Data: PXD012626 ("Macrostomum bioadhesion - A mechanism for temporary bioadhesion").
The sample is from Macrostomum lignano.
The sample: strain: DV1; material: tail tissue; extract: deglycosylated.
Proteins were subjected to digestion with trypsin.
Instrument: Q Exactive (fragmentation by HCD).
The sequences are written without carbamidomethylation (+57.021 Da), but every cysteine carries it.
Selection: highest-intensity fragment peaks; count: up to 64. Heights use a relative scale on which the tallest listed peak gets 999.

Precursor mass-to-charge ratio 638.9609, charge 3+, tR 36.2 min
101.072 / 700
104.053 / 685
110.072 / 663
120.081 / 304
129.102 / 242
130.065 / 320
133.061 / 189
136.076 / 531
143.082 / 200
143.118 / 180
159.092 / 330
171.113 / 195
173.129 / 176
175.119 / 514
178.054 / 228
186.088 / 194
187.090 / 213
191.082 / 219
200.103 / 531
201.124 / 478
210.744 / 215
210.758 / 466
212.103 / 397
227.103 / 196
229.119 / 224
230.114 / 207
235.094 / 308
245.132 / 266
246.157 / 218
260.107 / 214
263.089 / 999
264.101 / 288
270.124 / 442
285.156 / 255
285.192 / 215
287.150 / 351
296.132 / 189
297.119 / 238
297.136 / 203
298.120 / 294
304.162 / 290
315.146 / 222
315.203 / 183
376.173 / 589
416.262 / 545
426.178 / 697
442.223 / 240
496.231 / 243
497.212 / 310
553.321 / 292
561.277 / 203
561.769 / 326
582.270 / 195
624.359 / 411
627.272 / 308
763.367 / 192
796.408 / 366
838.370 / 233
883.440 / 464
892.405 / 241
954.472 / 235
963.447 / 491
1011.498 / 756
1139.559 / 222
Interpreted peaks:
101.072  a1
104.053  immonium M
110.072  immonium H
143.118  int(GI-CO)
159.092  immonium W
171.113  int(GI)
175.119  y1
186.088  int(QG)
200.103  int(QA)
235.094  int(MM-CO)
246.157  y2
260.107  int(MQ)
263.089  int(MM)
287.150  a2
297.136  b2-H2O
298.120  b2-NH3
315.146  b2
416.262  y4
426.178  b3-NH3
442.223  y9²⁺
496.231  b4-H2O
497.212  b4-NH3
553.321  y5
561.277  y12-H2O²⁺
561.769  y12-NH3²⁺
624.359  y6
627.272  b5-H2O
796.408  y8
883.440  y9
954.472  y10
1011.498  y11
1139.559  y12
Peptide call: QWQAMMQGASGDAHGIAR, 0.99
PTMs: none | Elemental formula: C79H123N27O25S2 | Calculated mass: 1913.8625 Da | Backbone bonds with an ion: 11 of 17 | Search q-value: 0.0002